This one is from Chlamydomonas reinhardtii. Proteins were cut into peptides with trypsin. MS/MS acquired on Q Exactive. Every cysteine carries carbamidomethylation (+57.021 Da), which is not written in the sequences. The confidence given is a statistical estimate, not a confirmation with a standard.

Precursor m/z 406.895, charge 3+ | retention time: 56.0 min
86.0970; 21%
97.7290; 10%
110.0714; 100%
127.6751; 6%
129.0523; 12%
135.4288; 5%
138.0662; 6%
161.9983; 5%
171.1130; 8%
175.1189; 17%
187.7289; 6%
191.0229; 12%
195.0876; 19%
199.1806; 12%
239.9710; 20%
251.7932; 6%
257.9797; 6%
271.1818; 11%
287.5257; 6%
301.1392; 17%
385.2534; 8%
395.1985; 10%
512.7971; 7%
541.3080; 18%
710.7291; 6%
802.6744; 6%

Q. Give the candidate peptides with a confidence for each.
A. HGLSPADRPIR (prob. 99%)

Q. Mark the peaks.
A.
imm L/I	86.10
imm H	110.07
internal GL	171.11
y1	175.12
b2	195.09
y4 2+	271.18
y3	385.25
b4	395.20
y9 2+	512.80
y10 2+	541.31

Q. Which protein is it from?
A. Large ribosomal subunit protein uL4m (CHLRE_12g520400v5, A0A2K3D422), residues 301 to 311.

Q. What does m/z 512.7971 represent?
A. m/z 512.7971 is y9 2+: the last 9 residues (LSPADRPIR), charge 2+.